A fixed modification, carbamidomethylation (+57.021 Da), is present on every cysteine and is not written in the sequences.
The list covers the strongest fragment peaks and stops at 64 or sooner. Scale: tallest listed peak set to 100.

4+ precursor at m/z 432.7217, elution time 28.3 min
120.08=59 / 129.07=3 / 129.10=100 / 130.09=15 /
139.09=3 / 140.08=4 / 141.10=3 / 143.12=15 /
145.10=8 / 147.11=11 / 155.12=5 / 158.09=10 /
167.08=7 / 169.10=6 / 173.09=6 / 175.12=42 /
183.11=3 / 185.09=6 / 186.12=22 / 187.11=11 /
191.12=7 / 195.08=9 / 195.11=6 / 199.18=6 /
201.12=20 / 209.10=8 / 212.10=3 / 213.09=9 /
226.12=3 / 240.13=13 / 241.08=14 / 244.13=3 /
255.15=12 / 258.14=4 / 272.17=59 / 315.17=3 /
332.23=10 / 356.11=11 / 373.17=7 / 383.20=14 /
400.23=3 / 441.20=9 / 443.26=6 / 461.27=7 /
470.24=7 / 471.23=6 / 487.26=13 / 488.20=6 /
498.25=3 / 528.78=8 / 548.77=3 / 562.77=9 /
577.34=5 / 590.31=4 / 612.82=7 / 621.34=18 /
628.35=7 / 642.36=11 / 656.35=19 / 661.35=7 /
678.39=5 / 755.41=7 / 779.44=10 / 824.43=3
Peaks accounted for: y1 +R (175.12) | y2 +P (272.17) | y3 +Q (400.23) | y4 +S (487.26) | y9 2+ (528.78) | y11 2+ +GK (621.34) | y1-NH3 (158.09) | y2-NH3 (255.15) | y3-NH3 (383.20) | y4-NH3 (470.24) | y11-NH3 2+ (612.82) | b2-H2O (241.08) | b3-H2O (356.11) | b9-H2O 2+ (498.25) | b10-H2O 2+ (562.77) | internal VSQ (315.17) | internal NRAE (471.23)
Best match: EEDIGKNRAEVSQPR
ID confidence: 90%
Modifications: none
Molecular formula: C70H118N24O27
From protein: Ubiquitin-like modifier-activating enzyme 1 (UBA1, P22314)
Protein positions: 120-134
Taxon: Homo sapiens
Precursor neutral mass: 1726.858 Da
Order not fixed by the main ion series: E1-I4, G5-K6, N7-V11

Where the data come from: Sample origin: Homo sapiens. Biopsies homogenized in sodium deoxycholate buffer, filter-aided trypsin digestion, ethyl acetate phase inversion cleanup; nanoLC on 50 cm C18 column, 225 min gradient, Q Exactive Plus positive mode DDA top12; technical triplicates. Experimental condition: material: colon mucosa biopsy; clinical group: rheumatoid arthritis, gastrointestinal healthy; method: label-free LC-MS/MS, Q Exactive Plus, positive DDA. For digestion, trypsin was used. Spectra were acquired by HCD fragmentation.